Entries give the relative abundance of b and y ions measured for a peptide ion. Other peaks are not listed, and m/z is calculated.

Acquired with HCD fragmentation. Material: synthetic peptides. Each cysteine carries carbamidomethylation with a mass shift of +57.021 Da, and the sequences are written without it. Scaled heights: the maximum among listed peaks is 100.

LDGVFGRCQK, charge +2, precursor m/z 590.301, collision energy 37
147.113 [12] y1+
229.118 [36] b2+
286.140 [54] b3+
385.208 [2] b4+
398.200 [26] y6++
435.202 [5] y3+
447.734 [5] y7++
476.245 [26] y8++
533.759 [14] y9++
591.303 [1] y4+
648.325 [44] y5+
795.393 [100] y6+
894.461 [8] y7+
951.483 [43] y8+
1033.488 [2] b9+
1066.510 [24] y9+

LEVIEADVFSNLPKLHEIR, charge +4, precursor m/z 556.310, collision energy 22
175.119 [2] y1+
243.134 [100] b2+
288.203 [4] y2+
342.202 [34] b3+
402.903 [7] y10+++
446.772 [15] y7++
451.926 [22] y11+++
455.286 [10] b4+
484.949 [8] y12+++
503.314 [2] y8++
523.291 [7] y13+++
546.970 [18] y14+++
554.305 [3] y4+
560.335 [20] y9++
584.329 [32] b5+
589.984 [22] y15+++
603.851 [50] y10++
627.679 [66] y16+++
655.366 [8] b6+
660.702 [89] y17+++
677.385 [70] y11++
703.716 [15] y18+++
726.920 [9] y12++
770.393 [25] b7+
778.422 [14] b14++
784.433 [16] y13++
819.952 [31] y14++
869.461 [9] b8+
884.473 [47] y15++
941.015 [5] y16++

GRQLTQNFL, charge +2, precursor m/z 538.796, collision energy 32
132.102 [10] y1+
214.130 [5] b2+
278.664 [5] b5++
279.170 [22] y2+
342.188 [9] b3+
342.693 [4] b6++
393.213 [1] y3+
399.714 [9] b7++
455.272 [29] b4+
473.249 [19] b8++
521.272 [3] y4+
556.320 [26] b5+
684.379 [41] b6+
798.422 [100] b7+
945.490 [11] b8+

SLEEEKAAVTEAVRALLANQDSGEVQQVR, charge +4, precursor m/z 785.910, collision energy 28
175.119 [36] y1+
201.123 [14] b2+
265.656 [6] y4++
274.187 [28] y2+
315.190 [16] y5++
330.166 [5] b3+
379.711 [3] y6++
394.195 [1] b7++
402.246 [42] y3+
408.222 [6] y7++
429.714 [2] b8++
451.738 [18] y8++
459.209 [4] b4+
479.248 [2] b9++
505.267 [2] b14+++
509.252 [4] y9++
528.946 [3] b15+++
529.772 [4] b10++
530.305 [100] y4+
566.640 [3] b16+++
573.281 [11] y10++
588.251 [6] b5+
594.293 [4] b11++
628.014 [2] b18+++
628.341 [4] y17+++
629.373 [72] y5+
629.812 [5] b12++
665.821 [2] y12++
666.029 [3] b19+++
679.346 [1] b13++
708.715 [19] b20+++
716.346 [2] b6+
722.363 [3] y13++
747.057 [5] b21+++
757.396 [15] b14++
758.416 [26] y6+
761.740 [1] y21+++
776.068 [11] b22+++
778.905 [1] y14++
785.419 [3] y22+++
787.383 [5] b7+
792.915 [22] b15++
795.075 [2] b23+++
815.437 [62] y7+
838.089 [2] b24+++
849.457 [74] b16++
858.420 [8] b8+
892.474 [5] y16++
902.469 [62] y8+
905.999 [83] b17++
941.518 [64] b18++
942.008 [63] y17++
956.484 [3] b27+++
957.489 [10] b9+
977.527 [1] y18++
980.839 [2] y27+++
989.507 [3] b28+++
998.539 [32] b19++
1017.496 [40] y9+
1042.048 [1] y19++
1058.536 [2] b10+
1062.568 [10] b20++
1092.572 [2] y20++
1120.082 [14] b21++
1145.555 [4] y10+
1163.598 [4] b22++
1187.579 [2] b11+
1192.109 [3] b23++
1256.630 [11] b24++
1258.616 [1] b12+
1259.597 [1] y11+
1306.164 [3] b25++

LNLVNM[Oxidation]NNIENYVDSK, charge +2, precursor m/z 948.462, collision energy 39
147.113 [10] y1+
228.134 [100] b2+
234.145 [29] y2+
341.218 [20] b3+
349.172 [20] y3+
448.240 [10] y4+
611.304 [9] y5+
725.346 [8] y6+
854.389 [7] y7+
967.473 [3] y8+
1081.516 [2] y9+
1195.559 [2] y10+

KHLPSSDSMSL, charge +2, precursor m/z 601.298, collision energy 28
110.071 [2] H immonium
132.102 [23] y1+
219.134 [100] y2+
266.161 [16] b2+
350.174 [6] y3+
379.245 [79] b3+
383.198 [2] b7++
426.714 [17] b8++
437.206 [2] y4+
476.298 [3] b4+
492.234 [31] b9++
535.750 [60] b10++
563.330 [3] b5+
639.265 [2] y6+
650.362 [4] b6+
726.297 [1] y7+
765.389 [12] b7+
823.350 [60] y8+
852.421 [29] b8+
936.434 [9] y9+
983.461 [68] b9+
1070.494 [16] b10+
1073.493 [1] y10+